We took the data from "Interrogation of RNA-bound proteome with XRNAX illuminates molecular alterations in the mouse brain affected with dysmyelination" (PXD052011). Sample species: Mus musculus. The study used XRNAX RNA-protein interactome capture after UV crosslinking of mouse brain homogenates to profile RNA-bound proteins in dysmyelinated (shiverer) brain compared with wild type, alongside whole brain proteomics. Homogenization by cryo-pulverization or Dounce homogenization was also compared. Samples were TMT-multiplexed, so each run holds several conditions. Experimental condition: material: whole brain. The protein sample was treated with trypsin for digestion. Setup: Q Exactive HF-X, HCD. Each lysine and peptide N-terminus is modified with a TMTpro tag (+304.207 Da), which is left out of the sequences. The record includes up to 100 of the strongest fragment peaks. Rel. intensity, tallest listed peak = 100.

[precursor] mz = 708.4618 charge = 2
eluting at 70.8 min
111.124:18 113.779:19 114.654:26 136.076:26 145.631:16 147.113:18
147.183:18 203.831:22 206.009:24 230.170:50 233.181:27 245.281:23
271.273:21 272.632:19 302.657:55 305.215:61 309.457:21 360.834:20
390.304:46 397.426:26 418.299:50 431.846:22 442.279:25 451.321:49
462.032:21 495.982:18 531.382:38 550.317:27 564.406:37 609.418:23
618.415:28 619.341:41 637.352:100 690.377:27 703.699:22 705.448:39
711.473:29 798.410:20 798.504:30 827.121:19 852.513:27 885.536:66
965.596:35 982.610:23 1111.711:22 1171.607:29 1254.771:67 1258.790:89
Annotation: y1+ +K (451.321), y2+ +L (564.406), y3+ +F (711.473), y4+ +S (798.504), y5+ +S (885.536), b1+ +L (418.299), b2+ +L (531.382), b3+ +S (618.415), b4+ +S (705.448), b5+ +F (852.513), b6+ +L (965.596), a1+ (390.304), tag ion (305.215)
Proposed sequence: LLSSFLK
ID confidence: 0.98
Mods: only the fixed ones; Formula: C55[13C]14H116N10[15N]4O16; Error: +3.2 ppm; Matched intensity: 34%; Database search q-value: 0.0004; Measured neutral mass: 1414.909 Da; Order not shown by the fragments: none